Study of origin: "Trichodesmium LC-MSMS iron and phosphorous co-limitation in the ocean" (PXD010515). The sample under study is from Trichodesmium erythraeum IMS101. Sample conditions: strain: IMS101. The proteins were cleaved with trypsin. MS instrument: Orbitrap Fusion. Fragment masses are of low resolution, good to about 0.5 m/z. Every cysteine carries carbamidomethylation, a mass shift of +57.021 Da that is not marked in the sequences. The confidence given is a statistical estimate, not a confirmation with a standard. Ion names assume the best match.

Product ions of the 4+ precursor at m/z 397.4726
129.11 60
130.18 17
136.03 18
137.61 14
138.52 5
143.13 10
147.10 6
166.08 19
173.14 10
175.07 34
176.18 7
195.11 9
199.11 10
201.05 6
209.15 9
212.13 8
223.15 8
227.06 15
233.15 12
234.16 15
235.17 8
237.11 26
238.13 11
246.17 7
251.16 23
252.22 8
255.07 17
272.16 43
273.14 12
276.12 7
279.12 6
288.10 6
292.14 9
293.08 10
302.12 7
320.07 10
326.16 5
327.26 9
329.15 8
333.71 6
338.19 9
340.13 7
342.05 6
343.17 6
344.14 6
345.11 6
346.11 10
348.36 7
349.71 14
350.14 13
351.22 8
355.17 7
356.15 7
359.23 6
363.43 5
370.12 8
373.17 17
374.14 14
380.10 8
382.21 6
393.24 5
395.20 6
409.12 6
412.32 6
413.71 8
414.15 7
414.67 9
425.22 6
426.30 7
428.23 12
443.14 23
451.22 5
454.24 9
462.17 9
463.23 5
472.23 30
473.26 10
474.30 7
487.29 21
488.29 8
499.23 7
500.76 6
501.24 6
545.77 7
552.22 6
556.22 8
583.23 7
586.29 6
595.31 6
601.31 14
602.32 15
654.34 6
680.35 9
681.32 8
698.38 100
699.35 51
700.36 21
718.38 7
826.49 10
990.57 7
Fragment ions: 175.07 [y1]; 272.16 [y2]; 373.17 [y3]; 472.23 [y4]; 601.31 [y5]; 698.38 [y6]; 349.71 [y6++]; 826.49 [y7]; 413.71 [y7++]; 545.77 [y9++]; 595.31 [y10++]; 255.07 [y2-NH3]; 355.17 [y3-H2O]; 454.24 [y4-H2O]; 680.35 [y6-H2O]; 233.15 [a2]; 370.12 [a3]; 136.03 [immonium Y]; 473.26 [y4 M+1]; 699.35 [y6 M+1]
Possible sequences:
#1 FIHVTYKPEVTPR (confidence 99%)
Modified residues: none; Elemental formula: C75H115N19O19; Share of listed intensity explained: 35%; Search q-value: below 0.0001; Organism: Trichodesmium erythraeum; Neutral mass: 1585.861 Da; Residues whose order the peaks leave open: F1-H3, T5-Y6